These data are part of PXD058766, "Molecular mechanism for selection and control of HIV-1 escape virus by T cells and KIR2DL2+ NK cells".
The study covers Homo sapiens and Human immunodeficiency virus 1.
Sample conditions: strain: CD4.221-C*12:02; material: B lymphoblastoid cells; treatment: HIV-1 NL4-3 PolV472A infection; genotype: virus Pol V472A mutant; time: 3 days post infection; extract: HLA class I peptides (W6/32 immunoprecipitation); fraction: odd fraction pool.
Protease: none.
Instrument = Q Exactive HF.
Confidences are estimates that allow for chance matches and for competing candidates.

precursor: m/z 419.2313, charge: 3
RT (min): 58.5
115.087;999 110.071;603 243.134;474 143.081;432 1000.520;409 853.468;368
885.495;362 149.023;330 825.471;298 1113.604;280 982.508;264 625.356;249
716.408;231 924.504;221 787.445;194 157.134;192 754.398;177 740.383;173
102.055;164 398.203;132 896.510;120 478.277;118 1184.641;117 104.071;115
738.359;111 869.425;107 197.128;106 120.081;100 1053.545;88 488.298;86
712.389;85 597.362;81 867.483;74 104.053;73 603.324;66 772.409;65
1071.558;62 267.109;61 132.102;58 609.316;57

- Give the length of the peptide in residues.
  Residue count: 11.

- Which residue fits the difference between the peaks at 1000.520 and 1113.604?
  The two peaks differ by 113.084; this matches leucine or isoleucine (L/I), residue mass 113.084.

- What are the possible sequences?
  AAIDARIFHEL
Certainty: 99%

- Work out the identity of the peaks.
  a2 at 115.087; imm H at 110.071; y2-18 at 243.134; b2 at 143.081; y8 at 1000.520; y7 at 885.495; y9 at 1113.604; y8-18 at 982.508; imm E at 102.055; y3 at 398.203; y10 at 1184.641; imm F at 120.081; internal ARIF at 488.298; y7-18 at 867.483; internal HE at 267.109; y1 at 132.102

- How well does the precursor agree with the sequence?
  Computed m/z 419.2313, giving 0.0 ppm error.

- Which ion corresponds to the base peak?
  The annotation at m/z 115.087 is a2, which stands for the first 2 residues (AA), charge 1+, minus CO.